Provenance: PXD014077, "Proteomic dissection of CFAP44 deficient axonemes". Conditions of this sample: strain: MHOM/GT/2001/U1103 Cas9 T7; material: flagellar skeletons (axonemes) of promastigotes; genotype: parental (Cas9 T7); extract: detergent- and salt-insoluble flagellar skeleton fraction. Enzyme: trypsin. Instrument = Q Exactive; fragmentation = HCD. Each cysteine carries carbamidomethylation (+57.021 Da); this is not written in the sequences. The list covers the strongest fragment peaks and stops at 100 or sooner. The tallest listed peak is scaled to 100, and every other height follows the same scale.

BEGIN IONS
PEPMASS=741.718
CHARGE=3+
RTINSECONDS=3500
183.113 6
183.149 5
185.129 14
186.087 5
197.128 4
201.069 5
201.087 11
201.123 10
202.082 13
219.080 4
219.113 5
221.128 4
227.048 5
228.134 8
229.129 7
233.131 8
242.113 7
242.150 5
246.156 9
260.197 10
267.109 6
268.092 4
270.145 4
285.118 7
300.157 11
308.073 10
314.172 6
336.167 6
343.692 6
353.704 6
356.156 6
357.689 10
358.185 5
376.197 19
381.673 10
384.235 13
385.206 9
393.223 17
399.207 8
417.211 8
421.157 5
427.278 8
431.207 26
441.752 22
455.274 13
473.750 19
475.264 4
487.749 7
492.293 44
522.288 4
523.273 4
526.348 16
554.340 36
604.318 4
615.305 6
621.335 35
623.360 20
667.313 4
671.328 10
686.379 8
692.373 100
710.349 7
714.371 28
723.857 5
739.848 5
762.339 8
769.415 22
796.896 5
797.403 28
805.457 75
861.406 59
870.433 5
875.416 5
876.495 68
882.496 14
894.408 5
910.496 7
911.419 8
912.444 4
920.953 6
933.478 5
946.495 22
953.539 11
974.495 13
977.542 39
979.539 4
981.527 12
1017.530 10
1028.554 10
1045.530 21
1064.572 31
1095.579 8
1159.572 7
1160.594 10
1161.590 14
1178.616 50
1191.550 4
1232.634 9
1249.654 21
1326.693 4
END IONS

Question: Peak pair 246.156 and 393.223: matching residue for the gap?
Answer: Taking the difference yields 147.067, in agreement with phenylalanine (F), residue mass 147.068.

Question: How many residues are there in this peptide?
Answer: Its length is 20 residues.

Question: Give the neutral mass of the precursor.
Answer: 2222.132 Da, which is the difference m/z − 1.00728 multiplied by 3.

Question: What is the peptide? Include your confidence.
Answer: VQRAVCM(+15.99)IANSTAIAEVFAR (0.99)

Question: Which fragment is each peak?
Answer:
| m/z | ion |
|---|---|
| 185.13 | int(IA) |
| 186.09 | int(AN) |
| 201.09 | int(AE) |
| 202.08 | int(NS) |
| 219.11 | int(FA) |
| 228.13 | b2 |
| 229.13 | y2-NH3 |
| 246.16 | y2 |
| 300.16 | int(AEV) |
| 308.07 | int(CM(+15.99)) |
| 314.17 | int(IAE) |
| 357.69 | b6 2+ |
| 376.20 | y3-NH3 |
| 384.24 | b3 |
| 385.21 | int(AIAE) |
| 393.22 | y3 |
| 421.16 | int(CM(+15.99)I) |
| 427.28 | a4 |
| 431.21 | b7 2+ |
| 455.27 | b4 |
| 475.26 | y4-NH3 |
| 487.75 | b8 2+ |
| 492.29 | y4 |
| 523.27 | b9 2+ |
| 526.35 | a5 |
| 554.34 | b5 |
| 621.34 | y5 |
| 686.38 | a6 |
| 692.37 | y6 |
| 714.37 | b6 |
| 805.46 | y7 |
| 861.41 | b7 |
| 876.50 | y8 |
| 910.50 | b8-CH4SO |
| 946.50 | a8 |
| 974.50 | b8 |
| 977.54 | y9 |
| 981.53 | b9-CH4SO |
| 1017.53 | a9 |
| 1045.53 | b9 |
| 1064.57 | y10 |
| 1095.58 | b10-CH4SO |
| 1159.57 | b10 |
| 1161.59 | y11-NH3 |
| 1178.62 | y11 |
| 1232.63 | y12-NH3 |
| 1249.65 | y12 |

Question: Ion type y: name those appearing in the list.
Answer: y2, y3, y4, y5, y6, y7, y8, y9, y10, y11 and y12.

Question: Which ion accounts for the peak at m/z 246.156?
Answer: You are looking at y2 at m/z 246.156, which corresponds to the last 2 residues (AR), charge 1+.